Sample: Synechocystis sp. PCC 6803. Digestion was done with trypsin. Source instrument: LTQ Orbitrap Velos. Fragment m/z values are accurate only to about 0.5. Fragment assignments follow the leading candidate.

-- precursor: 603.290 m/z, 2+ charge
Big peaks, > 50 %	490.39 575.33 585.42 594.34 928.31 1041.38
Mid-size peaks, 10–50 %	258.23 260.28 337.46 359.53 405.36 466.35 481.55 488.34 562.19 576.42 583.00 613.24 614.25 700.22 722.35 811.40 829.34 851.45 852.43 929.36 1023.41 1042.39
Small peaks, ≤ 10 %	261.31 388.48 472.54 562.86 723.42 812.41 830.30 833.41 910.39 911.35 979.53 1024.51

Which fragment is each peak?
260.28 [y(2)], 466.35 [b(4)-H2O], 488.34 [y(4)], 490.39 [y(8)++], 575.33 [y(5)], 576.42 [y(5) iso1], 594.34 [precursor-H2O++], 613.24 [b(5)-H2O], 700.22 [b(6)-H2O], 722.35 [y(6)], 723.42 [y(6) iso1], 829.34 [b(7)-H2O], 833.41 [y(7)-H2O], 851.45 [y(7)], 852.43 [y(7) iso1], 928.31 [b(8)-H2O], 979.53 [y(8)]

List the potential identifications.
EPQEM(ox)SEVIK (prob. 0.99)

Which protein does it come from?
NAD(P)H-quinone oxidoreductase subunit 2 (ndhB, P72714), residues 442 to 451.